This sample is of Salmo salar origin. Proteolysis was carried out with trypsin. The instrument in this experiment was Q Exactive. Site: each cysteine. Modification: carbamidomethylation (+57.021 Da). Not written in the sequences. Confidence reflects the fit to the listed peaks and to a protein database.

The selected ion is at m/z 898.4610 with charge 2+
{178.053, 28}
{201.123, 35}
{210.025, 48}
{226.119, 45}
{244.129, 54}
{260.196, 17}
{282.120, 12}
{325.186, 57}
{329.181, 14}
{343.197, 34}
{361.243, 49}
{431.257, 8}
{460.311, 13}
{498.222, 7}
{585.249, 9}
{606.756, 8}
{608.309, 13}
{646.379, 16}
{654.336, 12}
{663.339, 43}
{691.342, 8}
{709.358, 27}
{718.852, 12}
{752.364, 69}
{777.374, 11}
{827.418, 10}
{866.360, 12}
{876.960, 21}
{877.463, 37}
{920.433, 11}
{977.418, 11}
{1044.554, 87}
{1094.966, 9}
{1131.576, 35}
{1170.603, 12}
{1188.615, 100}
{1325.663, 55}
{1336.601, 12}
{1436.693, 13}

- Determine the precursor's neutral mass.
  Using (m/z − 1.00728) × 2, the mass is 1794.907 Da.

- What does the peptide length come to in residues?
  The peptide is 17 residues long.

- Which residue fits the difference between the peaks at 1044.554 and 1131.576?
  The distance between the peaks is 87.022, which fits the residue mass of serine (S), 87.032.

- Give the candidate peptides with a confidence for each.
  (carb)-VTVQHGSPATEGEVTLK
Reliability: very likely
Alternatives: none

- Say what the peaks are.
  260.196 = y2, 361.243 = y3, 460.311 = y4, 646.379 = y6, 1044.554 = y10, 1131.576 = y11, 1188.615 = y12, 1325.663 = y13, 663.339 = y13 2+, 827.418 = y16 2+, 244.129 = b2, 343.197 = b3, 608.309 = b5, 752.364 = b7, 1336.601 = b13, 1170.603 = y12-H2O, 654.336 = y13-H2O 2+, 1436.693 = y14-NH3, 718.852 = y14-NH3 2+, 226.119 = b2-H2O, 325.186 = b3-H2O, 201.123 = internal TV, 282.120 = internal HGS, 329.181 = internal TVQ, 585.249 = internal PATEGE

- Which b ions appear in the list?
  b2, b3, b5, b7 and b13.

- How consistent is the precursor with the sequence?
  That is an error of -2.1 ppm, since the calculated m/z is 898.4629.

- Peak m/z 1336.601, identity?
  That's b13 at m/z 1336.601, in other words the first 13 residues (VTVQHGSPATEGE), charge 1+.

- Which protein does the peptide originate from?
  Alpha-2-macroglobulin (LOC106580921, A0A1S3NRT6), residues 527 to 543.